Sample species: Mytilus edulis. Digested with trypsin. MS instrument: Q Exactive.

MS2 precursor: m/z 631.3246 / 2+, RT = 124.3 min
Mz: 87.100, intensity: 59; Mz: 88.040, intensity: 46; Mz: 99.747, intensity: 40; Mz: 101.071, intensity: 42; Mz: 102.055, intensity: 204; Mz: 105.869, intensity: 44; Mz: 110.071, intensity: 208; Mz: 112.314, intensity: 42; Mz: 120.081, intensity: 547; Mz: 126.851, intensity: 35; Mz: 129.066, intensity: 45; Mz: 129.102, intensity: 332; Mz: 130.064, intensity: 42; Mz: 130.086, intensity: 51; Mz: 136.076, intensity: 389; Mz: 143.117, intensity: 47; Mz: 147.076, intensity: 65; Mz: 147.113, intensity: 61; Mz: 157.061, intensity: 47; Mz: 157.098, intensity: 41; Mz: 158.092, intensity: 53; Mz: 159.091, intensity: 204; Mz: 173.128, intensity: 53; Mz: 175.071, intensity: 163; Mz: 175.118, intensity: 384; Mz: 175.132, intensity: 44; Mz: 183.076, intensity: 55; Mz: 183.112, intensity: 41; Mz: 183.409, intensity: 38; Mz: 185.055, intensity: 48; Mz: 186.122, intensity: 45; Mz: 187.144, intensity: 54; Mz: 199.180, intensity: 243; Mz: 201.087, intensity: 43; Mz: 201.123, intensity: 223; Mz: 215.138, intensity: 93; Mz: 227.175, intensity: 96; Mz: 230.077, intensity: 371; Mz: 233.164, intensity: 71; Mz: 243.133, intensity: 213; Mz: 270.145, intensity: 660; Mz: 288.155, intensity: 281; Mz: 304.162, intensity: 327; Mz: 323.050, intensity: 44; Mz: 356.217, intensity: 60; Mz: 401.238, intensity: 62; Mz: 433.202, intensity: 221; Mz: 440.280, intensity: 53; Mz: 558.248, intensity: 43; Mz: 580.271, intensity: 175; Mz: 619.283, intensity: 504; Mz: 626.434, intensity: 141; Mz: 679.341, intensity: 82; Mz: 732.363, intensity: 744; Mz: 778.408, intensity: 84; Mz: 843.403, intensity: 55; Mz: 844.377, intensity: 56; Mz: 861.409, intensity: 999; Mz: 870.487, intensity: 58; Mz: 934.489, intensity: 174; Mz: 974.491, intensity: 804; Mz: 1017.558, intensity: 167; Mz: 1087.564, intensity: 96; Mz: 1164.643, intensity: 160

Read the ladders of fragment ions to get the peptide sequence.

Precursor (2+) at m/z 631.3246: neutral mass 1260.635 Da.

From a start of water plus a proton (19.018), the y ions read from the C-terminal end:
y1 175.118: +156.100 = R
y2 304.162: +129.044 = E
y3 433.202: +129.040 = E
y4 619.283: +186.081 = W
y5 732.363: +113.080 = L/I
y6 861.409: +129.046 = E
y7 974.491: +113.082 = L/I
The last y ion falls 287.15 short of MH+, which corresponds to a mass that would fit M + R

The b ladder begins at 1.007 (a proton) and is read from the N-terminus:
b2 175.071: +174.064 = a mass that would fit S + S
b3 288.155: +113.084 = L/I
b4 401.238: +113.083 = L/I

So far the sequence reads [174.064]LLELWEER, with masses in place of the unread parts. L stands for leucine or isoleucine, which have the same mass.

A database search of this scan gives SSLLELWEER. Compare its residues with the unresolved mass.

Gap 174.064 -> SS (174.064)
Total: 1260.635 Da calculated, 1260.635 Da from the precursor.

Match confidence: 99%
Annotated peaks: 102.06 [immonium E] | 147.08 [a2] | 157.06 [b2-H2O] | 158.09 [y1-NH3] | 159.09 [immonium W] | 173.13 [int SL-CO] | 175.07 [b2] | 175.12 [y1] | 183.11 [int SL-H2O] | 199.18 [int LL-CO] | 201.12 [int SL] | 215.14 [int LE-CO] | 227.18 [int LL] | 243.13 [int LE] | 270.15 [b3-H2O] | 288.16 [b3] | 304.16 [y2] | 356.22 [int LLE] | 401.24 [b4] | 433.20 [y3] | 619.28 [y4] | 732.36 [y5] | 843.40 [y6-H2O] | 844.38 [y6-NH3] | 861.41 [y6] | 974.49 [y7]